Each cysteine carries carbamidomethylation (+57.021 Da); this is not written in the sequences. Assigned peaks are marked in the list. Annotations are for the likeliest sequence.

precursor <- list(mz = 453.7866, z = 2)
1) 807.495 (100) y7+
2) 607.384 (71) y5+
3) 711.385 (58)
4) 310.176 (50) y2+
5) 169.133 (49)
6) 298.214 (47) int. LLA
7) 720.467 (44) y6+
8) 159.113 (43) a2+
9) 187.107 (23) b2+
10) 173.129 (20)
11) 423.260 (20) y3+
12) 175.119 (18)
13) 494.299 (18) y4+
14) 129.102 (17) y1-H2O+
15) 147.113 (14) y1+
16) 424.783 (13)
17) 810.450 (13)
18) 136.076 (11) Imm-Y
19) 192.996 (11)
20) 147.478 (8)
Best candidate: VSLLALYK, 0.99
Modified residues: none | Formula: C44H75N9O11 | Precursor mass error: +0.0 ppm | Share of listed intensity explained: 71% | Backbone bonds with an ion: 7 of 7 | Residues the ladder does not order: none

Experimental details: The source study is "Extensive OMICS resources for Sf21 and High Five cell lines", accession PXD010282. Organisms in this study: Spodoptera frugiperda and Trichoplusia ni. Sample conditions: strain: High Five; material: cells; extract: tryptic peptides, high pH reversed-phase prefractionated; method: MaxQuant Andromeda peak list, HCD FTMS. The digesting enzyme was trypsin. These are deconvoluted peaks, so an ion of higher charge, the precursor included, can appear at its 1+ m/z.